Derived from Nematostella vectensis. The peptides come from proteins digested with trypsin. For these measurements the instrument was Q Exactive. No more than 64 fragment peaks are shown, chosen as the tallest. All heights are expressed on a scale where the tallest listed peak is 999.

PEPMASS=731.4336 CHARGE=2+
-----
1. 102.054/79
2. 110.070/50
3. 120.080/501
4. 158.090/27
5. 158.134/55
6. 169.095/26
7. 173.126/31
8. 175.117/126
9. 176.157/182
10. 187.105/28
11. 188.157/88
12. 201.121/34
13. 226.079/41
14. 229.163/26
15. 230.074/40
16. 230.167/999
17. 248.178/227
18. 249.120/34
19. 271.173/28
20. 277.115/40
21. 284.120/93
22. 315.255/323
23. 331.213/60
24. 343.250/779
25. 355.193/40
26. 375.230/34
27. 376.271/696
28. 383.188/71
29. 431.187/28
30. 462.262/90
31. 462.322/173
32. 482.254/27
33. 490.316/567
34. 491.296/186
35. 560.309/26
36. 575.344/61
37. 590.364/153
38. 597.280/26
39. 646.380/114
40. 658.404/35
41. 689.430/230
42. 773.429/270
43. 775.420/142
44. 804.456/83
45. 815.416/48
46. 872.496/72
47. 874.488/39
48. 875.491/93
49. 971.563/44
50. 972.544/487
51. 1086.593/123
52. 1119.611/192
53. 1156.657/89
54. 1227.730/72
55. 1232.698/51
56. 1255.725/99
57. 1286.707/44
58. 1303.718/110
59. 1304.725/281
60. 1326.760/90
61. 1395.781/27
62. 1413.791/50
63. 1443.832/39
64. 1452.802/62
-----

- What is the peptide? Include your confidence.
  [TMT6plex]-LFPADVVDK[TMT6plex] (confidence 99%)

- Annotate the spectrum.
  - 120.08: imm F
- 169.10: internal-PA
- 230.17: cleaved tag
- 284.12: internal-PAD
- 315.26: a1
- 343.25: b1
- 376.27: y1
- 383.19: internal-PADV
- 431.19: internal-FPAD
- 462.32: a2
- 482.25: internal-PADVV
- 490.32: b2
- 491.30: y2
- 560.31: y8++
- 590.36: y3
- 597.28: internal-PADVVD
- 658.40: b4
- 689.43: y4
- 773.43: b5
- 804.46: y5
- 872.50: b6
- 875.49: y6
- 971.56: b7
- 972.54: y7
- 1086.59: b8
- 1119.61: y8

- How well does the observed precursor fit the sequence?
  The theoretical m/z is 731.4395, which gives an error of -8.1 ppm.

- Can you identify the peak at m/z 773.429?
  You are looking at b5 at m/z 773.429, which corresponds to the first 5 residues (LFPAD), charge 1+.

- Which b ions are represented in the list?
  b1, b2, b4, b5, b6, b7 and b8.

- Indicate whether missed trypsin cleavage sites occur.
  Zero.